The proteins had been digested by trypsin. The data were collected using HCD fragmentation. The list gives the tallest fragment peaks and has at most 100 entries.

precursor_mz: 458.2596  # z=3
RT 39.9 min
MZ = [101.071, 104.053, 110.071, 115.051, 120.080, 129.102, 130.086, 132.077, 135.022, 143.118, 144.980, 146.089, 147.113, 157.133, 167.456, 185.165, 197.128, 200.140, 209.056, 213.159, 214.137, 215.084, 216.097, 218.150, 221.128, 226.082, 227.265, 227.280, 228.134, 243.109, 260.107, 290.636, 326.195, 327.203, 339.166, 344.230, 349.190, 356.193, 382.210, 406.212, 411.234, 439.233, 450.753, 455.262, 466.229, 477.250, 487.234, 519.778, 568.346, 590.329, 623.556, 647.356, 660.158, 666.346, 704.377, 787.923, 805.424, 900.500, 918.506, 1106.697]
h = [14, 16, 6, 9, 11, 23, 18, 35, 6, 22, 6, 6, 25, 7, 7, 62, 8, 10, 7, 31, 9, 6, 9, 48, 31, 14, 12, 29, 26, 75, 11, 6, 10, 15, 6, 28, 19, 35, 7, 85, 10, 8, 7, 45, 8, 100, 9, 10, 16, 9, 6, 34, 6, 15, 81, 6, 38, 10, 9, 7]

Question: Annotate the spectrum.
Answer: 147.113 (y1 +K); 218.150 (y2 +A); 349.190 (y3 +M); 406.212 (y4 +G); 477.250 (y5 +A); 590.329 (y6 +L); 647.356 (y7 +G); 704.377 (y8 +G); 805.424 (y9 +T); 918.506 (y10 +L); 213.159 (b2 +VI); 327.203 (b3 +N); 455.262 (b4 +Q); 568.346 (b5 +L); 129.102 (y1-H2O); 130.086 (y1-NH3); 200.140 (y2-H2O); 900.500 (y10-H2O); 450.753 (y10-H2O++); 185.165 (a2); 115.051 (int GG); 216.097 (int TGG); 228.134 (int IN); 243.109 (int NQ); 260.107 (int AGM); 356.193 (int INQ); 101.071 (imm(Q)); 104.053 (imm(M))

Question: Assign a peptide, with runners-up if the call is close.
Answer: VINQLTGGLAGMAK
How sure: very high

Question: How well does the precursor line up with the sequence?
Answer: The theoretical m/z is 458.2588, which gives an error of +1.9 ppm.

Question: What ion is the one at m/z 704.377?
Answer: The ion y8 accounts for m/z 704.377: the last 8 residues (GGLAGMAK), charge 1+.